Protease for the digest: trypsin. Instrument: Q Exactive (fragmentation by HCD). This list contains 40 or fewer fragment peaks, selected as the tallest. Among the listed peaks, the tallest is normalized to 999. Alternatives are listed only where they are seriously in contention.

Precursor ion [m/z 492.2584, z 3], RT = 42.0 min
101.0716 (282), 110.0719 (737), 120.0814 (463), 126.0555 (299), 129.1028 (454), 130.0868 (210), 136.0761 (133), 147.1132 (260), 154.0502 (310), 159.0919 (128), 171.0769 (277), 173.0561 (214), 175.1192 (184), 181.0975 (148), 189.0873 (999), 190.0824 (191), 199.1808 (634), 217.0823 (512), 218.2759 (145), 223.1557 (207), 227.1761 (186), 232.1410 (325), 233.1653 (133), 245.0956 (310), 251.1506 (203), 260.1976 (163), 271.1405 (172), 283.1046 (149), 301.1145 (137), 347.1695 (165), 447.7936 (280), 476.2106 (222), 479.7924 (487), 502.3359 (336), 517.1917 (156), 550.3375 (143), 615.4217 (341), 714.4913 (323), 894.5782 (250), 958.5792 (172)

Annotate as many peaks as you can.
101.0716 (imm(Q)), 129.1028 (y1-H2O+), 130.0868 (y1-NH3+), 147.1132 (y1+), 189.0873 (a2+), 217.0823 (b2+), 260.1976 (y2+), 301.1145 (DGQ internal), 447.7936 (y7-CH4SO++), 479.7924 (y7++), 502.3359 (y3+), 517.1917 (b5+), 615.4217 (y4+), 714.4913 (y5+), 894.5782 (y7-CH4SO+), 958.5792 (y7+)

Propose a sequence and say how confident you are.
{"SEDGQPM[+15.9949]VLK[+114.0429]LK": 0.99}